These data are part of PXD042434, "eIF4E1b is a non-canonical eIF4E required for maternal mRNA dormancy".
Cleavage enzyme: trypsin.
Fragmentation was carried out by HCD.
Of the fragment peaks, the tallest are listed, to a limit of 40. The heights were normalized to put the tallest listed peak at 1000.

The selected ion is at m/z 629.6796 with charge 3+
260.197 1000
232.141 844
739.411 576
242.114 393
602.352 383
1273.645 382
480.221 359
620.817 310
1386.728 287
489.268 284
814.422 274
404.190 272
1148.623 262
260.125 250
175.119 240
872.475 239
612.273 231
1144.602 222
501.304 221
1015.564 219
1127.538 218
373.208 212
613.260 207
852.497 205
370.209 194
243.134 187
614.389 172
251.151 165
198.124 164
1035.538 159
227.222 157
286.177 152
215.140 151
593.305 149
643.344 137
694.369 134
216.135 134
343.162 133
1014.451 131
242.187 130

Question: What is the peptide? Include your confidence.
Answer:
1. KSTAIIEEYLHINDLK, probability 99%

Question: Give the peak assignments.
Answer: y2 (260.197); y6 (739.411); int(STA-H2O) (242.114); y5 (602.352); y10 (1273.645); int(HIND) (480.221); y11 (1386.728); y4 (489.268); b14++ (814.422); b10 (1148.623); int(STA) (260.125); b8 (872.475); y9 (1144.602); b5 (501.304); y8 (1015.564); int(STAI) (373.208); y7 (852.497); y6++ (370.209); int(IE) (243.134); b6 (614.389); int(LH) (251.151); b2-H2O (198.124); b9 (1035.538); int(TAI) (286.177); int(IE-CO) (215.140); b11++ (643.344); b2 (216.135); int(IND) (343.162); y2-H2O (242.187)